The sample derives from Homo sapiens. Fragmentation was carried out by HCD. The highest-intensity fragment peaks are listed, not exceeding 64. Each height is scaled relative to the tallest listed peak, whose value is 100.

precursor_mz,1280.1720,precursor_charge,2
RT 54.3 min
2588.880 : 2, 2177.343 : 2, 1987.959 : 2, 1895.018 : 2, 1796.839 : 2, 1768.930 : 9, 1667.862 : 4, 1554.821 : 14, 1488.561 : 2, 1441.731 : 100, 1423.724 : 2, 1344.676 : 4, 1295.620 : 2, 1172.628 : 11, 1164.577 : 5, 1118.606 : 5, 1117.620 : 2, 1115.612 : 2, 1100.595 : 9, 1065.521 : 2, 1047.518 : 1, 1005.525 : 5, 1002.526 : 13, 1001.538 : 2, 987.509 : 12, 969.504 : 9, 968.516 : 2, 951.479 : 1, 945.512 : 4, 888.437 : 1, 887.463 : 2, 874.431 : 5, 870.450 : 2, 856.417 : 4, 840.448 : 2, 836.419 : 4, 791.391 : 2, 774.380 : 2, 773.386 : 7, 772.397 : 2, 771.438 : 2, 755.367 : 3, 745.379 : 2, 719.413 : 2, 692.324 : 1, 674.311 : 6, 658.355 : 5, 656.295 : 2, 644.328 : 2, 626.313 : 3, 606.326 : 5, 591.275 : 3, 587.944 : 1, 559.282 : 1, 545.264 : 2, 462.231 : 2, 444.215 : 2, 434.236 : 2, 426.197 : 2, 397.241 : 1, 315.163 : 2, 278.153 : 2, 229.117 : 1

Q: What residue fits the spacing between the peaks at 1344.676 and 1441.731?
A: The gap equals 97.055 and corresponds to proline (P), which has a residue mass of 97.053.

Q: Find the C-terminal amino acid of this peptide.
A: Lysine [K].

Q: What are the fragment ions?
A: y15 at 1441.731, y16 at 1554.821, y10 at 1002.526, b10-18 at 987.509, y12 at 1172.628, b11-18 at 1100.595, y18 at 1768.930, b8-18 at 773.386, b7-18 at 674.311, b10 at 1005.525, b9-18 at 874.431, y6 at 606.326, b11 at 1118.606, y9 at 945.512, y14 at 1344.676, b6 at 591.275, b5 at 462.231, y13(2+) at 644.328, b8 at 791.391, y7 at 719.413, internal TGGV at 315.163, a5 at 434.236, y15-18 at 1423.724, y11 at 1115.612, y2 at 278.153, b7 at 692.324, internal VQ[Deamidated] at 229.117

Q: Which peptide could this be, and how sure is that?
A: FTGGVQ[Deamidated]TVTLIPGDGIGPEISAAVMK
Estimated probability: 0.99
Also possible: nothing close

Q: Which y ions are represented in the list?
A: y2, y6, y7, y9, y10, y11, y12, y13, y14, y15, y16 and y18.